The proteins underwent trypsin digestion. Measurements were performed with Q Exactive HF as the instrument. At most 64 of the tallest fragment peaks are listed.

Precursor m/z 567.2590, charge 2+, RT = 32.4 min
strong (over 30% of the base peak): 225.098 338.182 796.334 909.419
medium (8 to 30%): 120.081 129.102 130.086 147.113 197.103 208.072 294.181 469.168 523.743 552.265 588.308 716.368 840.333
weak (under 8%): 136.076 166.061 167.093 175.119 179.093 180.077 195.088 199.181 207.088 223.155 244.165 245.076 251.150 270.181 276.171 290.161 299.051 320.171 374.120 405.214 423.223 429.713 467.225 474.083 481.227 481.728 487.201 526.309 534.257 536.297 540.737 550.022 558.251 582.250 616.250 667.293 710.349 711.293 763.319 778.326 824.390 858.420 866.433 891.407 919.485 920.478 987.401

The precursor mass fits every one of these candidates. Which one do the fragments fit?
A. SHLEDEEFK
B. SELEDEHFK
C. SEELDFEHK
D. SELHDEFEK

Answer: A (SHLEDEEFK).

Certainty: very high, 99%
Fragment ions: [(120.08, "immonium F"), (129.10, "y1-H2O"), (130.09, "y1-NH3"), (147.11, "y1"), (197.10, "a2"), (207.09, "b2-H2O"), (223.16, "int(HL-CO)"), (225.10, "b2"), (245.08, "int(ED)"), (251.15, "int(HL)"), (276.17, "y2-H2O"), (294.18, "y2"), (320.17, "b3-H2O"), (338.18, "b3"), (374.12, "int(EDE)"), (405.21, "y3-H2O"), (423.22, "y3"), (467.23, "b4"), (487.20, "int(LEDE)"), (523.74, "y8²⁺"), (534.26, "y4-H2O"), (552.27, "y4"), (558.25, "prec-H2O²⁺"), (582.25, "b5"), (667.29, "y5"), (711.29, "b6"), (778.33, "y6-H2O"), (796.33, "y6"), (840.33, "b7"), (891.41, "y7-H2O"), (909.42, "y7"), (987.40, "b8")]